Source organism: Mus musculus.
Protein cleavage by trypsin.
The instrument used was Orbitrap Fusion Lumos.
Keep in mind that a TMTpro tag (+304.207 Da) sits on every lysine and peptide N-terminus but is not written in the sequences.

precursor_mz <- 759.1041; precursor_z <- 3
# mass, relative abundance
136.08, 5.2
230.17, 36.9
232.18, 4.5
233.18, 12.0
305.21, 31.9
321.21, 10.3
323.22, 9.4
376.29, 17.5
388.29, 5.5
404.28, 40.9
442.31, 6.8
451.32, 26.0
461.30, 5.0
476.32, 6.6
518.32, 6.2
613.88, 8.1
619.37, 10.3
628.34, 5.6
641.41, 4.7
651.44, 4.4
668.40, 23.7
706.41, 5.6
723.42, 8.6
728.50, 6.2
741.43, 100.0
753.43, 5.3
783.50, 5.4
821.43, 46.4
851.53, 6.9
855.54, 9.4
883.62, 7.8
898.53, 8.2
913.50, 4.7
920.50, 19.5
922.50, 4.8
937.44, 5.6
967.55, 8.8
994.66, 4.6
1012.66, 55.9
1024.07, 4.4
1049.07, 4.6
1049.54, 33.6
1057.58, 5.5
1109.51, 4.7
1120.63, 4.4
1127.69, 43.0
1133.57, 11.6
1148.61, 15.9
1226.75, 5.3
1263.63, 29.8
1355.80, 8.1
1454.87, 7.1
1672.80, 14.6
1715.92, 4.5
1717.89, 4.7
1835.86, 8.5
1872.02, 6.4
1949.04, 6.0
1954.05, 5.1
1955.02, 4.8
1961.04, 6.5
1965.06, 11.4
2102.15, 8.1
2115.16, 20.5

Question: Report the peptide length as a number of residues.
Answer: Number of residues: 13.

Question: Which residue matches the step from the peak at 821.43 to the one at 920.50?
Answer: The gap amounts to 99.07; the matching residue is valine (V) at residue mass 99.07.

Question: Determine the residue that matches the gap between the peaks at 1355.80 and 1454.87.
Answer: The gap amounts to 99.07; the matching residue is valine (V) at residue mass 99.07.

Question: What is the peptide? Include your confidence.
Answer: VGGTSDVEVN[+0.9840]EKK [0.99]

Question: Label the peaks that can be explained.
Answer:
305.21 intact tag
376.29 a1+
404.28 b1+
442.31 y2++
451.32 y1+
461.30 b2+
518.32 b3+
613.88 y5++
619.37 b4+
706.41 b5+
753.43 parent-NH3+++
821.43 b6+
883.62 y2+
920.50 b7+
994.66 y3-H2O+
1012.66 y3+
1049.54 b8+
1127.69 y4+
1148.61 b9+
1226.75 y5+
1263.63 b10+
1355.80 y6+
1454.87 y7+
1872.02 y12+

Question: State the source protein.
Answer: 60 kDa heat shock protein, mitochondrial (Hspd1, P63038), residues 406 to 418.

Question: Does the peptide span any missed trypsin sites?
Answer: After K12; 1 in total.